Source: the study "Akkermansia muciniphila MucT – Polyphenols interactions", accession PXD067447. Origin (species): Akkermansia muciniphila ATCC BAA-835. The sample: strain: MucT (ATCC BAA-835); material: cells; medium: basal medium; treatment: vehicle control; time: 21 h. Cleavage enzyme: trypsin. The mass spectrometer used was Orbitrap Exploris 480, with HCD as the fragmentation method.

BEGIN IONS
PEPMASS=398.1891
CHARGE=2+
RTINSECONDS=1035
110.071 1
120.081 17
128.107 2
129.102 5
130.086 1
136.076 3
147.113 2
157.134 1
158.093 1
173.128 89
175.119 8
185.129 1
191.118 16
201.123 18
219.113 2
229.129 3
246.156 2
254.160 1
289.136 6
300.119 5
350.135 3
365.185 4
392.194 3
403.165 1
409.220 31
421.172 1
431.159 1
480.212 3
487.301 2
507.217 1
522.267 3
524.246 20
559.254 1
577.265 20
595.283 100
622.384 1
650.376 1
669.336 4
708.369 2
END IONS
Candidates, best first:
- AFPDSMK - very high, 99%
Mods: none | Theoretical neutral mass: 794.3633 Da | Precursor mass error: +0.5 ppm | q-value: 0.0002 | From protein: Uncharacterized protein (Amuc_1910, B2UNK8) | Taxon: Akkermansia muciniphila | Observed mass: 794.364 Da | Order not fixed by the main ion series: A1-F2, S5-M6
Annotated peaks:
mz,ion
147.113,y1
365.185,y3
480.212,y4
577.265,y5
289.136,y5++
219.113,b2
129.102,y1-H2O
130.086,y1-NH3
559.254,y5-H2O
191.118,a2
120.081,F immonium
Likely interfering peptide: SLADYAR, charge 2, m/z 398.20; its peaks: y1 175.119, b2 201.123, y2 246.156, y3 409.220, y4 524.246, y5 595.283, y6 708.369